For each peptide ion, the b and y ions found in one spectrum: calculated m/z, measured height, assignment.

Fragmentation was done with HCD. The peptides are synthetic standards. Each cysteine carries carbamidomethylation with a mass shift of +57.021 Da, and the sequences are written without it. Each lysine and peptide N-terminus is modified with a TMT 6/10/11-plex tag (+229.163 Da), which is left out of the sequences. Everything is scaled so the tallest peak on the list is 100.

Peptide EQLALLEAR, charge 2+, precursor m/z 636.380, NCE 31
175.119;22 [y(1)]
246.156;100 [y(2)]
359.213;21 [b(1)]
375.199;3 [y(3)]
487.271;12 [b(2)]
488.283;3 [y(4)]
600.355;14 [b(3)]
601.367;7 [y(5)]
671.393;31 [b(4)]
672.404;13 [y(6)]
784.477;45 [b(5)]
785.488;15 [y(7)]
897.561;26 [b(6)]
913.547;22 [y(8)]
1026.603;73 [b(7)]
1097.640;12 [b(8)]

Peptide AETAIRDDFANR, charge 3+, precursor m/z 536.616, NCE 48
145.085;4 [y(2)^2]
175.119;100 [y(1)]
289.162;12 [y(2)]
301.207;41 [b(1)]
360.199;17 [y(3)]
430.250;80 [b(2)]
436.264;7 [b(6)^2]
447.215;2 [y(7)^2]
493.777;18 [b(7)^2]
503.757;2 [y(8)^2]
507.267;87 [y(4)]
531.298;88 [b(3)]
551.291;82 [b(8)^2]
589.799;4 [y(10)^2]
602.335;64 [b(4)]
622.294;27 [y(5)]
624.825;6 [b(9)^2]
715.419;12 [b(5)]
717.365;3 [b(11)^2]
737.321;18 [y(6)]

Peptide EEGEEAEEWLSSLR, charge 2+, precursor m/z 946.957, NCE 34
175.119;91 [y(1)]
288.203;16 [y(2)]
359.213;100 [b(1)]
375.235;17 [y(3)]
462.267;31 [y(4)]
488.255;88 [b(2)]
545.277;19 [b(3)]
575.351;17 [y(5)]
674.319;51 [b(4)]
761.430;72 [y(6)]
803.362;61 [b(5)]
874.399;36 [b(6)]
890.473;40 [y(7)]
1003.442;50 [b(7)]
1019.516;14 [y(8)]
1090.553;33 [y(9)]
1132.484;80 [b(8)]
1219.595;17 [y(10)]
1318.564;15 [b(9)]
1348.638;2 [y(11)]
1405.659;24 [y(12)]
1518.680;2 [b(11)]
1534.702;11 [y(13)]
1718.796;2 [b(13)]

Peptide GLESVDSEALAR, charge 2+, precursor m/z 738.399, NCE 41
175.119;78 [y(1)]
246.156;13 [y(2)]
287.192;34 [b(1)]
359.240;7 [y(3)]
400.276;21 [b(2)]
430.277;42 [y(4)]
529.318;37 [b(3)]
559.320;5 [y(5)]
616.350;44 [b(4)]
646.352;100 [y(6)]
715.419;20 [b(5)]
761.379;10 [y(7)]
830.446;61 [b(6)]
860.447;5 [y(8)]
917.478;24 [b(7)]
947.479;20 [y(9)]
1046.520;32 [b(8)]
1076.522;9 [y(10)]
1117.557;23 [b(9)]
1189.606;4 [y(11)]
1230.641;3 [b(10)]

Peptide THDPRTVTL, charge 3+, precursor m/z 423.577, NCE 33
132.102;20 [y(1)]
233.150;10 [y(2)]
234.642;22 [b(2)^2]
292.156;25 [b(3)^2]
331.218;7 [b(1)]
418.732;3 [b(5)^2]
468.277;8 [b(2)]
469.256;7 [b(6)^2]
469.756;3 [y(8)^2]
518.790;9 [b(7)^2]
569.314;8 [b(8)^2]
583.304;100 [b(3)]
686.420;20 [y(6)]

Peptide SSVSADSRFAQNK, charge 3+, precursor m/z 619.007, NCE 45
317.202;42 [b(1)]
376.276;53 [y(1)]
404.234;68 [b(2)]
490.319;50 [y(2)]
496.796;4 [y(6)^2]
503.303;49 [b(3)]
510.270;9 [b(8)^2]
540.312;96 [y(7)^2]
590.335;58 [b(4)]
618.377;33 [y(3)]
661.372;24 [b(5)]
676.860;4 [y(10)^2]
683.352;3 [b(11)^2]
689.414;39 [y(4)]
740.373;4 [b(12)^2]
776.399;100 [b(6)]
836.483;28 [y(5)]
863.431;15 [b(7)]

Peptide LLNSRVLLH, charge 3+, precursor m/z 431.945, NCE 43
156.077;100 [y(1)]
269.161;7 [y(2)]
343.254;36 [b(1)]
407.261;55 [b(5)^2]
456.338;10 [b(2)]
456.795;18 [b(6)^2]
513.337;9 [b(7)^2]
570.381;12 [b(3)]
657.413;10 [b(4)]
813.514;1 [b(5)]
838.489;2 [y(7)]
912.583;1 [b(6)]
951.573;2 [y(8)]
1025.667;1 [b(7)]

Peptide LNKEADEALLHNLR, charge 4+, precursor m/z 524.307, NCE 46
175.119;20 [y(1)]
270.156;20 [y(4)^2]
288.203;8 [y(2)]
326.698;2 [y(5)^2]
343.254;8 [b(1)]
402.246;24 [y(3)]
407.781;15 [b(3)^2]
457.297;4 [b(2)]
472.302;23 [b(4)^2]
507.821;9 [b(5)^2]
539.305;34 [y(4)]
565.335;100 [b(6)^2]
629.856;48 [b(7)^2]
652.389;17 [y(5)]
665.374;14 [b(8)^2]
721.916;1 [b(9)^2]
765.473;4 [y(6)]
836.510;2 [y(7)]
1129.662;1 [b(6)]

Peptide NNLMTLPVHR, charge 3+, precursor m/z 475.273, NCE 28
175.119;7 [y(1)]
254.653;32 [y(4)^2]
311.195;4 [y(5)^2]
312.178;6 [y(2)]
344.213;2 [b(1)]
361.719;1 [y(6)^2]
411.246;6 [y(3)]
427.239;1 [y(7)^2]
458.256;41 [b(2)]
508.299;100 [y(4)]
571.340;37 [b(3)]
621.383;9 [y(5)]
702.381;14 [b(4)]
722.431;25 [y(6)]
803.428;18 [b(5)]
853.471;5 [y(7)]
916.512;3 [b(6)]

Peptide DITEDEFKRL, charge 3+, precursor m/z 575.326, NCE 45
288.203;10 [y(2)]
345.197;100 [b(1)]
396.768;15 [y(4)^2]
458.281;42 [b(2)]
461.290;39 [y(5)^2]
518.803;8 [y(6)^2]
559.329;34 [b(3)]
633.848;18 [y(8)^2]
688.371;22 [b(4)]
690.390;14 [y(9)^2]
718.887;8 [b(8)^2]
803.398;73 [b(5)]
921.572;4 [y(5)]
932.441;21 [b(6)]
1079.509;4 [b(7)]
1266.689;5 [y(8)]

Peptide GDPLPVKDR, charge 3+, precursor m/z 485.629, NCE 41
175.119;48 [y(1)]
287.192;8 [b(1)]
290.146;2 [y(2)]
402.219;100 [b(2)]
422.266;20 [y(5)^2]
478.808;3 [y(6)^2]
499.271;19 [b(3)]
527.335;37 [y(7)^2]
612.355;14 [b(4)]
640.884;6 [b(8)^2]
647.404;2 [y(3)]
746.472;3 [y(4)]
808.477;2 [b(6)]
843.525;26 [y(5)]
956.609;2 [y(6)]